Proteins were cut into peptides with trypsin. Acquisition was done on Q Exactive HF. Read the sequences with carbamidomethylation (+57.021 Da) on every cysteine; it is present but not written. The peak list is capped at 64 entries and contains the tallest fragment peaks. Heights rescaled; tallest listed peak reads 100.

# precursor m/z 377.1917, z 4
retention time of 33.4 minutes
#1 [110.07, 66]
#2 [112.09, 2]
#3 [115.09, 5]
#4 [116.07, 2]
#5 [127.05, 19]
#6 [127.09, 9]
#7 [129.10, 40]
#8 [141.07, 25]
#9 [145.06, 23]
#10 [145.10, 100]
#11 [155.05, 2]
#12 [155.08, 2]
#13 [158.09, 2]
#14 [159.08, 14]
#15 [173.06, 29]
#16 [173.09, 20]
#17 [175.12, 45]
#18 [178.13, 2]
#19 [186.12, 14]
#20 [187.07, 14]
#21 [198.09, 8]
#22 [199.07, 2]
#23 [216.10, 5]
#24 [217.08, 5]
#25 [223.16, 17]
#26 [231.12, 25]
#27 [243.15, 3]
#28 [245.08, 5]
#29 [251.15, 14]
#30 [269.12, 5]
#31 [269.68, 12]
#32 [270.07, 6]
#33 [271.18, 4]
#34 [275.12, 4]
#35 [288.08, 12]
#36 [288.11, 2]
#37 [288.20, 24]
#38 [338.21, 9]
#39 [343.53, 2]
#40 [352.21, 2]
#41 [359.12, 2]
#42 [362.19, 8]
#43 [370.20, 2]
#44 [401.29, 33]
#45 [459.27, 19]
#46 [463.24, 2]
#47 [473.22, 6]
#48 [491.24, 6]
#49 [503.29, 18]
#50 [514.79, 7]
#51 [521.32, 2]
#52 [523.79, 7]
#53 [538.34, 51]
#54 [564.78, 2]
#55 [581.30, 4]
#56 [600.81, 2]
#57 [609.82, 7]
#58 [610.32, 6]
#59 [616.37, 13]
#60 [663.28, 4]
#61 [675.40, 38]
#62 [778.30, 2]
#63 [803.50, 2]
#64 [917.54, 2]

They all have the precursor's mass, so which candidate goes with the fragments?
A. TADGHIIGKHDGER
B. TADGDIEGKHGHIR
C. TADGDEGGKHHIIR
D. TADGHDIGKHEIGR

TADGDEGGKHHIIR (C). The number of matched b and y ions is 5 for A, 7 for B, 14 for C and 5 for D.

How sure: 99%
Explained peaks: {"y1": 175.12, "y2": 288.20, "y3": 401.29, "y4": 538.34, "y4^2": 269.68, "y5": 675.40, "y5^2": 338.21, "y6": 803.50, "y8": 917.54, "y8^2": 459.27, "y9^2": 523.79, "y11^2": 609.82, "b2": 173.09, "b3": 288.11, "y1-NH3": 158.09, "y2-NH3": 271.18, "y4-NH3": 521.32, "y9-H2O^2": 514.79, "y11-H2O^2": 600.81, "b2-H2O": 155.08, "a2": 145.10, "internal DG-CO": 145.06, "internal AD-CO": 159.08, "internal DG": 173.06, "internal GK": 186.12, "internal AD": 187.07, "internal DE-CO": 217.08, "internal HI-CO": 223.16, "internal GGK": 243.15, "internal DE": 245.08, "internal HI": 251.15, "internal HH": 275.12, "internal DGD": 288.08, "internal ADGD": 359.12, "immonium H": 110.07, "immonium R-NH3": 112.09}